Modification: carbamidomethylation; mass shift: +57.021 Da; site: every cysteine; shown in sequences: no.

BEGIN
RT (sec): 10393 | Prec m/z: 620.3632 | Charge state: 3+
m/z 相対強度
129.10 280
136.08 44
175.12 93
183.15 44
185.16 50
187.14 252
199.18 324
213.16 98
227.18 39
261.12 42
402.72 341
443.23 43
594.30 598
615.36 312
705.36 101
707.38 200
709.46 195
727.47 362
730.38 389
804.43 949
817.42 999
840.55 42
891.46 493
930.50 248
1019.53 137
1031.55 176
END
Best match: KIISLATIQSPLGSQFR
Reliability: fairly high
PTMs: none
Elemental formula: C84H143N23O24
Precursor error: +0.1 ppm
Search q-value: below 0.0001
Source protein: Protein translocase subunit SecD (secD, Q88PL5)
Protein positions: 397-413
Organism: Pseudomonas putida
Neutral mass: 1858.068 Da
Order not fixed by the main ion series: K1-T7, G13-F16
Peak annotations: y1+ (175.12); y5+ (594.30); y6+ (707.38); y7+ (804.43); y7++ (402.72); y8+ (891.46); y9+ (1019.53); b7+ (727.47); b8+ (840.55); b7-H2O+ (709.46); internal II-CO (199.18); internal II (227.18)

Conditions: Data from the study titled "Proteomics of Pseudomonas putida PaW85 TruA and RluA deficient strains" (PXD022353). The origin of the sample is Pseudomonas putida KT2440. The sample: strain: PaW85 (KT2440 isogenic); material: whole cells; genotype: rluA deletion; medium: M9 glucose + casamino acids; time: mid-log phase. Digested with trypsin. Instrument: LTQ Orbitrap XL.